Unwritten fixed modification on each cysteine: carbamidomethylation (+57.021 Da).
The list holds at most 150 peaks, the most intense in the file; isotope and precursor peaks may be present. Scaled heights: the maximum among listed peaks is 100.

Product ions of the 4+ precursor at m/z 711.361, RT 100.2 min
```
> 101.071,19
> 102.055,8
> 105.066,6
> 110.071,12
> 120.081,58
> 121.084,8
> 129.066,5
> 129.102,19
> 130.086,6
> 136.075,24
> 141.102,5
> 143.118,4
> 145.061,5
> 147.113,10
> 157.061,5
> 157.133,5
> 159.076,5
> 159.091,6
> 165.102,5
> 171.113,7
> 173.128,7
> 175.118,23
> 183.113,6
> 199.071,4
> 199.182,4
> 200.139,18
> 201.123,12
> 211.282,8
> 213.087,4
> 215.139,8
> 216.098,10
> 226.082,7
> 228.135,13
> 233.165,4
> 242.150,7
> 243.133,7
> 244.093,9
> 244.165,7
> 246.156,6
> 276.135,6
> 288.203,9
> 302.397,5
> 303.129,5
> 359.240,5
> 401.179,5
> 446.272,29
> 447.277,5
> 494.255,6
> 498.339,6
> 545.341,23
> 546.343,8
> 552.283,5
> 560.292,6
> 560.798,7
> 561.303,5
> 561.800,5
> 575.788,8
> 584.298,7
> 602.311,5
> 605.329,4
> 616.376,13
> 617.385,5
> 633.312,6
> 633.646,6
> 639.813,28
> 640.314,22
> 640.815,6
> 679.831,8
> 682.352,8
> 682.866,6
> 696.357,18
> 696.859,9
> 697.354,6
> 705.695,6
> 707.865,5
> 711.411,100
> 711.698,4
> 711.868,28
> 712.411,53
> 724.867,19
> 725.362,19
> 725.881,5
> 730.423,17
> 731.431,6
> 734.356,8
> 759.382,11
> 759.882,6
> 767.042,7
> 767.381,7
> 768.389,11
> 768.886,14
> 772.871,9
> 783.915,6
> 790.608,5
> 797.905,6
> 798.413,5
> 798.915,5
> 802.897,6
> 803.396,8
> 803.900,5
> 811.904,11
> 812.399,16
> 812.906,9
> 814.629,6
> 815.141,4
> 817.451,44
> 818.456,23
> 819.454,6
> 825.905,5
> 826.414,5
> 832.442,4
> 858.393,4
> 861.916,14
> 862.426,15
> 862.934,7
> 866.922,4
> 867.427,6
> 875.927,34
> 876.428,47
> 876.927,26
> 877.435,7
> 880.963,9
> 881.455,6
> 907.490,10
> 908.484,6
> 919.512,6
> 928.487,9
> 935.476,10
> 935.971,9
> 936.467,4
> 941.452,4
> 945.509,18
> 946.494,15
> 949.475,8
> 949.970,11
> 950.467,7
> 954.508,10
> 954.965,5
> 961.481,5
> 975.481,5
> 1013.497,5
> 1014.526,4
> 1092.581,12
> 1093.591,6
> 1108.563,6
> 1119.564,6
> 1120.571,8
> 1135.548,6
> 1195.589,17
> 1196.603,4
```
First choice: REDRPVSFYQLGSSQFQSNAVSLAR
ID confidence: 99%
Mods: none
Theoretical neutral mass: 2841.4158 Da
Share of listed intensity explained: 54%
Bonds covered: 18 of 24
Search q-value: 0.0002
From protein: Arf-GAP with SH3 domain, ANK repeat and PH domain-containing protein 2 (Asap2, Q7SIG6)
Position in protein: 719-743
Measured neutral mass: 2841.415 Da
Order not fixed by the main ion series: R1-D3, R4-F8
Fragment ions: 101.07 is imm(Q) | 102.06 is imm(E) | 120.08 is imm(F) | 121.08 is imm(F) iso1 | 136.08 is imm(Y) | 143.12 is internal LG-28 | 145.06 is internal GS | 171.11 is internal LG | 173.13 is internal SL-28 | 175.12 is y1 | 183.11 is internal SL-18 | 201.12 is internal SL | 216.10 is internal SQ | 242.15 is internal QL | 246.16 is y2 | 276.14 is internal QF | 303.13 is internal SSQ | 359.24 is y3 | 401.18 is b3 | 446.27 is y4 | 447.28 is y4 iso1 | 494.26 is b8^2 | 545.34 is y5 | 546.34 is y5 iso1 | 552.28 is internal FYQL | 575.79 is b9^2 | 584.30 is b15^3 | 602.31 is y11-17^2 | 616.38 is y6 | 617.39 is y6 iso1 | 633.31 is b16^3 | 633.65 is b16^3 iso1 | 639.81 is b10^2 | 640.31 is b10^2 iso1 | 640.82 is b10^2 iso2 | 696.36 is b11^2 | 696.86 is b11^2 iso1 | 697.35 is b11^2 iso2 | 724.87 is b12^2 | 725.36 is b12^2 iso1 | 730.42 is y7 | 731.43 is y7 iso1 | 759.38 is b13-18^2 | 759.88 is b13-18^2 iso1 | 768.39 is b13^2 | 768.89 is b13^2 iso1 | 802.90 is b14-18^2 | 803.40 is b14-17^2 | 803.90 is b14-17^2 iso1 | 811.90 is b14^2 | 812.40 is b14^2 iso1 | 812.91 is b14^2 iso2 | 817.45 is y8 | 818.46 is y8 iso1 | 819.45 is y8 iso2 | 866.92 is b15-18^2 | 867.43 is b15-17^2 | 875.93 is b15^2 | 876.43 is b15^2 iso1 | 876.93 is b15^2 iso2 | 877.44 is b15^2 iso3 | 945.51 is y9 | 949.48 is b16^2 | 949.97 is b16^2 iso1 | 950.47 is b16^2 iso2 | 1013.50 is b17^2 | 1092.58 is y10 | 1093.59 is y10 iso1

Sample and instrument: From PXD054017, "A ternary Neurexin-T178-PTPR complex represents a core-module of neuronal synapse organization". The study covers Mus musculus and Rattus norvegicus. Sample details: material: brain membrane fraction; treatment: none (input membranes); method: Q Exactive HF-X, HCD top25. Protease for the digest: trypsin. Fragmented using HCD.